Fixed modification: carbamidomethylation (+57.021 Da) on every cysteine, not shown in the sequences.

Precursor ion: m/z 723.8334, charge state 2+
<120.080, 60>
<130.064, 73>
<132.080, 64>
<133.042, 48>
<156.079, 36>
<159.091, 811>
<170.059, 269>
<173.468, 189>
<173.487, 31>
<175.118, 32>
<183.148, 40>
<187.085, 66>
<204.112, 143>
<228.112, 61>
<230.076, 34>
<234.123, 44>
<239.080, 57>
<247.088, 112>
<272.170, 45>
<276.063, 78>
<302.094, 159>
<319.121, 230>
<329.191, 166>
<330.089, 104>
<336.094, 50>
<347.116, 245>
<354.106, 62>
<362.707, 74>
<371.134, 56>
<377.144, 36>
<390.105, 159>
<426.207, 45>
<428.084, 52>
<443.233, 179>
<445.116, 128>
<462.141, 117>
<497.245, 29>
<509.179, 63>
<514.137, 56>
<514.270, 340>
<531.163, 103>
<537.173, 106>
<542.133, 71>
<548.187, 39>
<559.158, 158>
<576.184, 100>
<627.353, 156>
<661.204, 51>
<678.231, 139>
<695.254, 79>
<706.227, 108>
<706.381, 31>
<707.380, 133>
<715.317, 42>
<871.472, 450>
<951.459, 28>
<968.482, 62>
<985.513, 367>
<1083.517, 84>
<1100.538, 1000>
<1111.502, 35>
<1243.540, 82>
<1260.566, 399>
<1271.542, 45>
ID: WCDNFPIANGPR
Confidence: secure
PTMs: only the fixed ones; Formula: C64H91N19O18S; Monoisotopic mass: 1445.6510 Da; Error: +0.8 ppm; Matched intensity: 71%; Bond coverage: 11 of 11; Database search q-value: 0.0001; Measured neutral mass: 1445.652 Da
Fragment ions: 1100.538 (y10), 159.091 (Imm-W), 871.472 (y8), 1260.566 (y11), 985.513 (y9), 514.270 (y5), 347.116 (b2), 319.121 (a2), 443.233 (y4), 329.191 (y3), 390.105 (internal CDN), 559.158 (b4-NH3), 627.353 (y6), 707.380 (y7-NH3), 462.141 (b3), 706.227 (b5-NH3), 537.173 (internal CDNF), 576.184 (b4), 1083.517 (y10-NH3), 1243.540 (y11-NH3), 276.063 (internal CD), 362.707 (y7²⁺), 968.482 (y9-NH3), 120.080 (Imm-F), 133.042 (Imm-C(cam)), 272.170 (y2), 426.207 (y4-NH3), 715.317 (p-NH3²⁺), 548.187 (a4), 377.144 (internal DNF), 230.076 (internal DN), 175.118 (y1), 497.245 (y5-NH3)

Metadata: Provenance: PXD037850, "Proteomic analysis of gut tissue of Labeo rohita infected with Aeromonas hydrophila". Taxon: Labeo rohita. Conditions of this sample: material: intestine tissue; treatment: vehicle (PBS injection); time: 48 hours post infection. The peptides come from proteins digested with trypsin. Acquired on Orbitrap Fusion with HCD.